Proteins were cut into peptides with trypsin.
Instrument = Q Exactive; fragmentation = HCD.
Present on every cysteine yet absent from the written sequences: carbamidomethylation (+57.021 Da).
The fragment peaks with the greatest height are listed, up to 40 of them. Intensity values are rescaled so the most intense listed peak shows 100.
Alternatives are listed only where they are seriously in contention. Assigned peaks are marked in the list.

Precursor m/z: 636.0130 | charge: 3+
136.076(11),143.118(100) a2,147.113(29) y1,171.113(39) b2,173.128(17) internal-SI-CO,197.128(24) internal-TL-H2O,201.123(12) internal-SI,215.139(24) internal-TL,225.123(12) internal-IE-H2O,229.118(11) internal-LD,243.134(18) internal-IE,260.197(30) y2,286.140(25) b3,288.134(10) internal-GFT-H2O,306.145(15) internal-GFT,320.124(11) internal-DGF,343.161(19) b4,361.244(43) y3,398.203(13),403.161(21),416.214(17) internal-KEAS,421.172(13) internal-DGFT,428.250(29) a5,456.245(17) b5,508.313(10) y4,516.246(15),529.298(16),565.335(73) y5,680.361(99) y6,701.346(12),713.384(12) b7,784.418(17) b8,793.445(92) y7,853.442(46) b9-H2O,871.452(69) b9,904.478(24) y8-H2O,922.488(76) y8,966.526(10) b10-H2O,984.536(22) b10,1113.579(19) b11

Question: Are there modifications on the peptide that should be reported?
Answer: No, there is none to report.

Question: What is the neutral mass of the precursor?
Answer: Result 1905.017 Da; calc: (m/z − 1.00728) × 3.

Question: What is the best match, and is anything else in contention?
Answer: GLDGIKEASIELDGFTLK (99%)

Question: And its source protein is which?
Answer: Hydrogenase, Fe-only (Cthe_0342, A3DCA1, Acetivibrio thermocellus), residues 451 to 468.